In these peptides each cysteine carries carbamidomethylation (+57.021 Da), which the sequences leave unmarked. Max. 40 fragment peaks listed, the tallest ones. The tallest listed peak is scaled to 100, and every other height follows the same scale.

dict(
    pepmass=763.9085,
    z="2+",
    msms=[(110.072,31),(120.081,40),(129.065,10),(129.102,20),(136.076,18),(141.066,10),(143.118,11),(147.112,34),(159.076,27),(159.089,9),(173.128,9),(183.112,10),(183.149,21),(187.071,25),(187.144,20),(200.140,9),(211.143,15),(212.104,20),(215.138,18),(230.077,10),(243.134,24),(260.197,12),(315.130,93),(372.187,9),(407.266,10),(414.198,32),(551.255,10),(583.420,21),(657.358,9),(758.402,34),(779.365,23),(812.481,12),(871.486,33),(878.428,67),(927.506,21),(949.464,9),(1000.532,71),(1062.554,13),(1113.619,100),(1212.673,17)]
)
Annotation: 147.11 y(1), 260.20 y(2), 407.27 y(3), 657.36 y(5), 758.40 y(6), 871.49 y(7), 1000.53 y(8), 1113.62 y(9), 1212.67 y(10), 187.07 b(2), 315.13 b(3), 414.20 b(4), 129.10 y(1)-H2O, 159.08 a(2), 187.14 internal-IT-CO, 215.14 internal-IT, 243.13 internal-LE, 120.08 imm F, 136.08 imm Y
Rank 1: GEQVLEITSYFIK
Chance of being right: 99%
Chemical formula: C71H111N15O22 | Calculated monoisotopic mass: 1525.8028 Da | Error: -0.2 ppm | Observed mass: 1525.802 Da | Order taken from the database: G1-E2, S9-Y10

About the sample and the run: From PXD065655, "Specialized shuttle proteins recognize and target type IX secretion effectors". Organism of origin: Flavobacterium johnsoniae. The sample: strain: CJ1827 (streptomycin-resistant derivative of ATCC 17061); material: cell lysate; medium: Casitone Yeast Extract (CYE); extract: anti-GFP co-immunoprecipitation after DSSO cross-linking. Enzyme used for proteolysis: trypsin. The instrument in this experiment was Q Exactive Plus. These are deconvoluted peaks, so an ion of higher charge, the precursor included, can appear at its 1+ m/z.